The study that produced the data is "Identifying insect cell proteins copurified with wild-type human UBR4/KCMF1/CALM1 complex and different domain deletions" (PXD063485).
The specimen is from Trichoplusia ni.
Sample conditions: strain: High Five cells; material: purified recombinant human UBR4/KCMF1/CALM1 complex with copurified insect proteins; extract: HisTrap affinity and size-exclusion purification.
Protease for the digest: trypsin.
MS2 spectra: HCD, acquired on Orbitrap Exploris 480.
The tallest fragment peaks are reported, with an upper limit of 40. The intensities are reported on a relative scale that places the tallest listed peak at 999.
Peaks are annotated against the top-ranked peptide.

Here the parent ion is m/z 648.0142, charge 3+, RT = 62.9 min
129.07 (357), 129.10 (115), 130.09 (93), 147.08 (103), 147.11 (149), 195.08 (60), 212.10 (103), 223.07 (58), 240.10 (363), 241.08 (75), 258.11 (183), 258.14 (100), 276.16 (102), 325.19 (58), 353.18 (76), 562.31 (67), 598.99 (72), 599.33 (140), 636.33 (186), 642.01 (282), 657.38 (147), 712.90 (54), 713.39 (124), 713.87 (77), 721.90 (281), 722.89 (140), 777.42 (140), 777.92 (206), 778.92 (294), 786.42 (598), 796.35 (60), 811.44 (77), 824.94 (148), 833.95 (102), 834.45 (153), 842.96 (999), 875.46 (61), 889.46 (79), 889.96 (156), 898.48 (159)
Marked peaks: y1+ 147.11, y2+ 276.16, y10++ 657.38, y11++ 721.90, y12++ 786.42, y13++ 842.96, y13+++ 562.31, b2+ 258.11, y1-H2O+ 129.10, y1-NH3+ 130.09, y2-H2O+ 258.14, y11-H2O++ 712.90, y11-NH3++ 713.39, y12-H2O++ 777.42, y12-NH3++ 777.92, y13-NH3++ 834.45, b2-H2O+ 240.10, b2-NH3+ 241.08, b3-H2O+ 353.18, b13-H2O++ 824.94, b14-H2O++ 889.46, prec-H2O+++ 642.01, b14-H2O++ M+1 889.96
Top hit: EQLEELQLRRELEEK
Certainty: highly likely, 90%
Modifications: none
Molecular formula: C82H140N24O30
Share of listed intensity explained: 69%
Protein: EIF-2-alpha kinase activator GCN1 (LOC113504678, A0A7E5WRW0)
Position in protein: 795-809
Measured neutral mass: 1941.021 Da